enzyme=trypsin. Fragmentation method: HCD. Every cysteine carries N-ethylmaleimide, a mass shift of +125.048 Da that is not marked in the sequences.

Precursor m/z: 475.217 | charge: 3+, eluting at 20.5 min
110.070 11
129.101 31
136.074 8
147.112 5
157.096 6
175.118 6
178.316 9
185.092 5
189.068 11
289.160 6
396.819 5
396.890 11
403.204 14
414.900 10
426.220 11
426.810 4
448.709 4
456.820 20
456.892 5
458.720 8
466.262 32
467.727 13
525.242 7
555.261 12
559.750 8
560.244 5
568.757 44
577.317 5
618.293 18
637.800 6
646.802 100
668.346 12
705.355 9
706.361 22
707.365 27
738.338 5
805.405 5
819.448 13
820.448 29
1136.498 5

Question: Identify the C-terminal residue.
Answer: Arginine (R)

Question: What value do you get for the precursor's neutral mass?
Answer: Neutral mass = 3 × (m/z − 1.00728) = 1422.629 Da.

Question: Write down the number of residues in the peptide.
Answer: The peptide has 12 residues.

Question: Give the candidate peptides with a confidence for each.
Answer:
  MGVSDEHLEHNR (prob. 0.99)

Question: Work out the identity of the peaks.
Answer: 110.07 (H immonium); 129.10 (int(GV-CO)); 157.10 (int(GV)); 175.12 (y(1)); 189.07 (b(2)); 289.16 (y(2)); 403.20 (y(6)²⁺); 426.22 (y(3)); 458.72 (y(7)-H2O²⁺); 467.73 (y(7)²⁺); 525.24 (y(8)²⁺); 555.26 (y(4)); 559.75 (y(9)-H2O²⁺); 560.24 (y(9)-NH3²⁺); 568.76 (y(9)²⁺); 618.29 (y(10)²⁺); 637.80 (y(11)-H2O²⁺); 646.80 (y(11)²⁺); 668.35 (y(5)); 805.41 (y(6)); 1136.50 (y(9))

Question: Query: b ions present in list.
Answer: b2.

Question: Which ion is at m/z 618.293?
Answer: Ion: y(10)²⁺. m/z: 618.293. Corresponds to the last 10 residues (VSDEHLEHNR), charge 2+.

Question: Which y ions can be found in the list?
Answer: y1, y2, y3, y4, y5, y6, y7, y8, y9, y10 and y11.